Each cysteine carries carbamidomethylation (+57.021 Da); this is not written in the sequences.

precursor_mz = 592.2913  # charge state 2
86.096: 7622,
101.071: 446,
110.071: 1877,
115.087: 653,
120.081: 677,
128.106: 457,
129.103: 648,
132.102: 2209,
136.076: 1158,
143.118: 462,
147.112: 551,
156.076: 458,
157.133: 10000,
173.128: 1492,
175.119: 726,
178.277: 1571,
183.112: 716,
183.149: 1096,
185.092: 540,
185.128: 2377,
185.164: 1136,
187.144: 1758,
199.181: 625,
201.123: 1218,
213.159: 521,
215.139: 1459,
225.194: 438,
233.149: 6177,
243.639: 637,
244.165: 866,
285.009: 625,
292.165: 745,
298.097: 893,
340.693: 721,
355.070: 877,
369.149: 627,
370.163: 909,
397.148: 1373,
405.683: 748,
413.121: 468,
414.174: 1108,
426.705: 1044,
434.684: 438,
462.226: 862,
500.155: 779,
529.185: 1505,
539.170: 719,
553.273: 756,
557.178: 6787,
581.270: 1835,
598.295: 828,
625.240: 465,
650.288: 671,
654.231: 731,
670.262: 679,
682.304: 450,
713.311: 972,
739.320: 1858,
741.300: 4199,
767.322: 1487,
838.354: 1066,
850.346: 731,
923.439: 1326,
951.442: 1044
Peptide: ALGSDHCPITL [99%]
PTMs: only the fixed ones; Elemental formula: C50H82N14O17S; Theoretical neutral mass: 1182.5703 Da; Protein: DNA repair nuclease/redox regulator APEX1 (APEX1, P27695); Position in protein: 304-314; Measured neutral mass: 1182.568 Da; Residues the ladder does not order: A1-L2, G3-H6
Assignments: imm. L/I (86.096); imm. H (110.071); y1 (132.102); a2 (157.133); b2 (185.128); y2-H2O (215.139); y2 (233.149); internal HC (298.097); internal GSDH (397.148); internal SDHC (500.155); a6 (553.273); b6 (581.270); b7 (741.300); b8 (838.354); a9 (923.439); b9 (951.442)

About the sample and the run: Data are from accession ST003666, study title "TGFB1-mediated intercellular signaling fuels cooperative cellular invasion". The analysed material came from Homo sapiens. Peptides were generated by digestion with trypsin. The mass spectrometer used was Thermo Orbitrap Fusion Lumos Tribrid, with HCD as the fragmentation method.